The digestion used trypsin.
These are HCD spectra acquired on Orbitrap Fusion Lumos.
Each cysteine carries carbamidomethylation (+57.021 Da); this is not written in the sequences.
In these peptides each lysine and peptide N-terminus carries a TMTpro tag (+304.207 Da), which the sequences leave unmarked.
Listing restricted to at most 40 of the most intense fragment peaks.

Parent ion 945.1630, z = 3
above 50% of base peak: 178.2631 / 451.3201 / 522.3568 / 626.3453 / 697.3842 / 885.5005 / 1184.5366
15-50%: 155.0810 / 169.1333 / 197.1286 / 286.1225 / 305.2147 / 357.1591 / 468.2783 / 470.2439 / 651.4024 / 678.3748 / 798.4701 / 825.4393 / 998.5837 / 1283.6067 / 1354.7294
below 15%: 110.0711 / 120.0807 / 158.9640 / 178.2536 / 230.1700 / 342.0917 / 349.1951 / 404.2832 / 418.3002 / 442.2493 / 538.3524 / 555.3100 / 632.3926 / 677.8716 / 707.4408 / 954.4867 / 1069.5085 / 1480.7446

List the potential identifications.
1) YSAAQEDDVPVPGMAISFEAK (confidence 99%)

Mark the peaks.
[(120.0807, "immonium F"), (155.0810, "int PG"), (169.1333, "int VP-CO"), (197.1286, "int VP"), (286.1225, "int PGM"), (305.2147, "whole tag"), (357.1591, "int PGMA"), (451.3201, "y1"), (468.2783, "b1"), (470.2439, "int PGMAI"), (522.3568, "y2"), (555.3100, "b2"), (626.3453, "b3"), (651.4024, "y3"), (677.8716, "y10^2+"), (697.3842, "b4"), (798.4701, "y4"), (825.4393, "b5"), (885.5005, "y5"), (954.4867, "b6"), (998.5837, "y6"), (1069.5085, "b7"), (1184.5366, "b8"), (1283.6067, "b9"), (1354.7294, "y10")]

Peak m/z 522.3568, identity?
The signal at m/z 522.3568 corresponds to y2, namely the last 2 residues (AK), charge 1+.

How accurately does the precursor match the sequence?
The m/z should be 945.1573 in theory, so the error is +6.0 ppm.

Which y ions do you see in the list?
y1, y2, y3, y4, y5, y6 and y10.

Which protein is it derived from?
Voltage-dependent L-type calcium channel subunit beta-2 (Cacnb2, Q8CC27), residues 121 to 141.